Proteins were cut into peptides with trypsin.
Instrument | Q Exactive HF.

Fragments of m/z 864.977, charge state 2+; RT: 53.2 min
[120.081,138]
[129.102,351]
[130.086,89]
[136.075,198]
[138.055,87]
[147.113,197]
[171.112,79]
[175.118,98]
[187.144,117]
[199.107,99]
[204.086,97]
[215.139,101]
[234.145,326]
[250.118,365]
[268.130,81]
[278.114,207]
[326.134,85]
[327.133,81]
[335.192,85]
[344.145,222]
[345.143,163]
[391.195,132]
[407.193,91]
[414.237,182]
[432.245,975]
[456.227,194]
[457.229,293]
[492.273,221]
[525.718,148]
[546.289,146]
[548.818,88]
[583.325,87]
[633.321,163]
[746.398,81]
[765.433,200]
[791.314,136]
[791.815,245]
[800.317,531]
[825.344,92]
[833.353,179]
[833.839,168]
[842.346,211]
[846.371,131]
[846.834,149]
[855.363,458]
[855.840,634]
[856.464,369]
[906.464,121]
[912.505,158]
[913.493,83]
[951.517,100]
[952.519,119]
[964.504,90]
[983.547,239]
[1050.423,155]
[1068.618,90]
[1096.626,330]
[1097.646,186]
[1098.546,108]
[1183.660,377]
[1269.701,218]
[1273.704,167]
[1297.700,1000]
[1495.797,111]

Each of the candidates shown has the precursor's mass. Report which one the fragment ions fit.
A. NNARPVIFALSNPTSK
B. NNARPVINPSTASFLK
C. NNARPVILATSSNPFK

Best fit: A

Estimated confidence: very high
Fragment annotation:
147.11  y(1) +K
234.15  y(2) +S
335.19  y(3) +T
432.25  y(4) +P
546.29  y(5) +N
633.32  y(6) +S
746.40  y(7) +L
964.50  y(9) +FA
1273.70  y(12) +PVI
456.23  b(4)
765.43  b(7) +PVI
912.51  b(8) +F
983.55  b(9) +A
492.27  b(9)²⁺
1096.63  b(10) +L
548.82  b(10)²⁺
1183.66  b(11) +S
1297.70  b(12) +N
1495.80  b(14) +PT
129.10  y(1)-H2O
130.09  y(1)-NH3
414.24  y(4)-H2O
583.33  b(11)-H2O²⁺
1269.70  a(12)
856.46  prec-NH3²⁺
171.11  PT-CO internal
199.11  PT internal
120.08  F immonium